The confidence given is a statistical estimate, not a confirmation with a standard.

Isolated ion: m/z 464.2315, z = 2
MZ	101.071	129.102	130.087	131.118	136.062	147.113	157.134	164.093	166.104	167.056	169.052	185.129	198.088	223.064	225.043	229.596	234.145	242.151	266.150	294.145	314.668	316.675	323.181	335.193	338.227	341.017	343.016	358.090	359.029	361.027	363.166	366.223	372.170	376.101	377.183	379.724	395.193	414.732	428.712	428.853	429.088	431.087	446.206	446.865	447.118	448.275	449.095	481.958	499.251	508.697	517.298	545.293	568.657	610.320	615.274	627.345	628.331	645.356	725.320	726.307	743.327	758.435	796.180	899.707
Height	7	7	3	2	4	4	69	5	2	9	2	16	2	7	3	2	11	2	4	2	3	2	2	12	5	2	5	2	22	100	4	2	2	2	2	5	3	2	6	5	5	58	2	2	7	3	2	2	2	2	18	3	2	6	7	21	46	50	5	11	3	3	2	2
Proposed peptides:
#1 ALQS(ph)LTSK (prob. 0.99)
Modified residues: phosphorylation on S4; Formula: C36H67N10O16P; Intensity explained: 41%; Observed mass: 926.448 Da; Order not fixed by the main ion series: none
Ions assigned: 101.071 imm(Q) | 129.102 y1-H2O | 130.087 y1-NH3 | 147.113 y1 | 157.134 a2 | 185.129 b2 | 234.145 y2 | 323.181 y6-H3PO4++ | 335.193 y3 | 363.166 y6-H2O++ | 372.170 y6++ | 379.724 y7-H3PO4++ | 428.712 y7++ | 448.275 y4 | 517.298 y5-H3PO4 | 615.274 y5 | 645.356 y6-H3PO4 | 725.320 y6-H2O | 726.307 y6-NH3 | 743.327 y6 | 758.435 y7-H3PO4

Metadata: The study covers Saccharomyces cerevisiae and Homo sapiens. Mass spectrometer: Orbitrap Fusion Lumos.